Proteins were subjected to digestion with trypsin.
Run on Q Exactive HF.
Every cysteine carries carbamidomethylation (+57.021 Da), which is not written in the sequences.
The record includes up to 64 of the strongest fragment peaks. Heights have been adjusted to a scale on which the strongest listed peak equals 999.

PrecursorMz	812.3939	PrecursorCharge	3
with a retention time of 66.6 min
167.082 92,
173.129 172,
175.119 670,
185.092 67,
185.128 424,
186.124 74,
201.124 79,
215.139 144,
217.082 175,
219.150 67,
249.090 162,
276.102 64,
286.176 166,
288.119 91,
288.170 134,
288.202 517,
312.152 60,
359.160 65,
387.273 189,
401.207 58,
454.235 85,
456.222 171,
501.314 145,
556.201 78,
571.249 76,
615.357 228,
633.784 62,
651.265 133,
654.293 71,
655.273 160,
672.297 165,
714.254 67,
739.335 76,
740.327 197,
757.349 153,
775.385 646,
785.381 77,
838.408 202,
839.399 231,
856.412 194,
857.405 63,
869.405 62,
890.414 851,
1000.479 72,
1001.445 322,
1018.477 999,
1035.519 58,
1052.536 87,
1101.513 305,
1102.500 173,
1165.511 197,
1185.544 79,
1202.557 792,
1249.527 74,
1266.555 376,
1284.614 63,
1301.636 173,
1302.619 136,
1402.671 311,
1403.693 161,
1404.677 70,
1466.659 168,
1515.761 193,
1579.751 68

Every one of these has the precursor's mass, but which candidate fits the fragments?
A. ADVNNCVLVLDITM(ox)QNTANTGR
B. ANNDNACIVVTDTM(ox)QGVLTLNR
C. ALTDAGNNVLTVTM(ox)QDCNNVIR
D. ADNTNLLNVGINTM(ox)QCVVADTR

Candidate C.

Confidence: 0.99
Explained peaks: y8+ at 1018.477, y7+ at 890.414, y10-CH4SO+ at 1202.557, y1+ at 175.119, y6+ at 775.385, y2+ at 288.202, b2+ at 185.128, y10+ at 1266.555, y8-NH3+ at 1001.445, y12-CH4SO+ at 1402.671, y9-CH4SO+ at 1101.513, b9-NH3+ at 839.399, y5+ at 615.357, b9-H2O+ at 838.408, y9+ at 1165.511, b8-NH3+ at 740.327, b9+ at 856.412, y13-CH4SO+ at 1515.761, y3+ at 387.273, internal TD at 217.082, internal TV-CO at 173.129, y12+ at 1466.659, b3+ at 286.176, internal TM(ox) at 249.090, b8+ at 757.349, y4+ at 501.314, internal LT at 215.139, internal TDA at 288.119, b11-H2O+ at 1052.536, b5-H2O+ at 454.235, internal TV at 201.124, b8-H2O+ at 739.335, y10-NH3+ at 1249.527, y8-H2O+ at 1000.479, y13+ at 1579.751, internal M(ox)Q at 276.102, y10++ at 633.784, b4+ at 401.207